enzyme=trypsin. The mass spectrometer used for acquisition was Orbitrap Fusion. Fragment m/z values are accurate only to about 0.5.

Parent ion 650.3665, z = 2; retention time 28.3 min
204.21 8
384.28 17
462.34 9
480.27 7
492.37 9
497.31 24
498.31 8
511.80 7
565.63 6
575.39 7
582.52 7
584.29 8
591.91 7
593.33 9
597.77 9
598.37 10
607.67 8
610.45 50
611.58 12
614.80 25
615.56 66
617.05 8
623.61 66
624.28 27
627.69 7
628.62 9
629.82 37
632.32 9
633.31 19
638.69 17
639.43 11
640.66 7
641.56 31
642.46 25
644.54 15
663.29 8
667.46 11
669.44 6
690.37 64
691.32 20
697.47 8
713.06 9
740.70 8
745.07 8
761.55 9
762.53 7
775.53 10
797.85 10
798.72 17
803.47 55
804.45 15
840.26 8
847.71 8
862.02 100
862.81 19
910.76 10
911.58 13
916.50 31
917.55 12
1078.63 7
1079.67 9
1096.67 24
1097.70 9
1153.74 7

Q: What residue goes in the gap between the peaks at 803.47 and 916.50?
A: That is a gap of 113.03, so it matches leucine or isoleucine (L/I) (residue mass 113.08).

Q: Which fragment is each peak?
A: y2 +GK 204.21 | y6 633.31 | y7 +G 690.37 | y8 +I 803.47 | y9 +I 916.50 | y11^2 +NV 565.63 | b4 384.28 | b5 +I 497.31 | b6 +I 610.45 | b7 +G 667.46 | b11 1096.67 | b12 +G 1153.74 | b5-NH3 480.27 | b6-NH3 593.33 | b11-H2O 1078.63 | b11-NH3 1079.67 | a6 582.52 | a7 639.43 | precursor-H2O^2 641.56 | b5 iso1 498.31 | b6 iso1 611.58 | y7 iso1 691.32 | y8 iso1 804.45 | y9 iso1 917.55 | b11 iso1 1097.70

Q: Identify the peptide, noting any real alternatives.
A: GINVIIGDNSIGK (99%)

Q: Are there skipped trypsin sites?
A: No.

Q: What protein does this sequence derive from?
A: PHP domain-containing protein (B2M23_13265, A0AAC9QVE8), residues 307 to 319.

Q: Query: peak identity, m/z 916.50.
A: The ion y9 accounts for m/z 916.50: the last 9 residues (IIGDNSIGK), charge 1+.

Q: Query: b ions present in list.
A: b4, b5, b6, b7, b11 and b12.